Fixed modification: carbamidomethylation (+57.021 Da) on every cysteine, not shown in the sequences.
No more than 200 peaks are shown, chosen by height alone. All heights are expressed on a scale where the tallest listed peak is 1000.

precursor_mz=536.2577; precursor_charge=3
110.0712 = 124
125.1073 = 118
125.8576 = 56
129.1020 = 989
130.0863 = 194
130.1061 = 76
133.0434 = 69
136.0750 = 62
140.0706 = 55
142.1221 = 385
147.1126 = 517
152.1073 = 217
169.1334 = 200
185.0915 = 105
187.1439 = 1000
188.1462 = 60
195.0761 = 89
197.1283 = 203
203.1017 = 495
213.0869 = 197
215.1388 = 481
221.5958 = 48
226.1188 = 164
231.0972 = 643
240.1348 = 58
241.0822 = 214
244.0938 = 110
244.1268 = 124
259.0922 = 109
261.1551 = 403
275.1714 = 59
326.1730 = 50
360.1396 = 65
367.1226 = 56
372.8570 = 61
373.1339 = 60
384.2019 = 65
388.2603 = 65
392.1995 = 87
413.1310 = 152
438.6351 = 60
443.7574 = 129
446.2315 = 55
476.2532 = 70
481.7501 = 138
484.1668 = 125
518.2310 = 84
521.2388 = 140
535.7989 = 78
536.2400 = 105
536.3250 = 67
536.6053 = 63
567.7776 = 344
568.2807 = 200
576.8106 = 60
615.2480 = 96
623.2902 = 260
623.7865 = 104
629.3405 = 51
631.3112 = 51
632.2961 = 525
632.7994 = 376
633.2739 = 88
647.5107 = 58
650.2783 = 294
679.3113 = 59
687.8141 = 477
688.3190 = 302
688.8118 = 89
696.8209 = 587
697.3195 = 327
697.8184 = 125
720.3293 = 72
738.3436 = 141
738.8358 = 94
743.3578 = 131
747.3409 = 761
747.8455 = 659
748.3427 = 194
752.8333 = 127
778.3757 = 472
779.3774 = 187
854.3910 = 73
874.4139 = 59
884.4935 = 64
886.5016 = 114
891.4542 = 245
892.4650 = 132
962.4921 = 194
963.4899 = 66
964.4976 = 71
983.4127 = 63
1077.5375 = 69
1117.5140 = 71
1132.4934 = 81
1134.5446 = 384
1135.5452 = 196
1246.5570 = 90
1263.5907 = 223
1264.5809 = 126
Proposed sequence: LTEEGDALKEEMNK
Conf.: 0.99
Lower-ranked matches: none
PTMs: none
Precursor error: -2.7 ppm
Bond coverage: 13 of 13
Protein's organism: Mus musculus
Measured neutral mass: 1605.751 Da
Order not shown by the fragments: none
Assignments: 187.1439 a2, 129.1020 y1-H2O, 747.3409 y13++, 747.8455 y13++ iso1, 231.0972 TE internal, 696.8209 y12++, 632.2961 y11++, 147.1126 y1, 203.1017 TE-CO internal, 215.1388 b2, 687.8141 y12-H2O++, 778.3757 y6, 261.1551 y2, 1134.5446 y10, 632.7994 y11++ iso1, 567.7776 y10++, 697.3195 y12++ iso1, 688.3190 y12-H2O++ iso1, 650.2783 y5, 623.2902 y11-H2O++, 891.4542 y7, 1263.5907 y11, 241.0822 EE-H2O internal, 197.1283 b2-H2O, 568.2807 y10++ iso1, 213.0869 TE-H2O internal, 1135.5452 y10 iso1, 130.0863 y1-NH3, 748.3427 y13++ iso2, 962.4921 y8, 779.3774 y6 iso1, 738.3436 y13-H2O++, 521.2388 y4, 481.7501 y8++, 892.4650 y7 iso1, 697.8184 y12++ iso2, 244.1268 y2-NH3, 244.0938 GDA internal, 259.0922 EE internal, 623.7865 y11-H2O++ iso1, 738.8358 y13-NH3++, 1246.5570 y11-NH3, 392.1995 y3, 518.2310 KEEM internal, 130.1061 y1-H2O iso1, 964.4976 y8 iso2, 1117.5140 y10-NH3, 1077.5375 y9, 963.4899 y8 iso1, 360.1396 TEE internal, 373.1339 EGDA internal, 188.1462 a2 iso1, 446.2315 y7++, 326.1730 b3-H2O

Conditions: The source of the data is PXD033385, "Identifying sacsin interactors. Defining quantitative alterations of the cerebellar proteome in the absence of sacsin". Species listed for the study: Homo sapiens and Mus musculus. Proteins were cut into peptides with trypsin. The fragments were produced by HCD.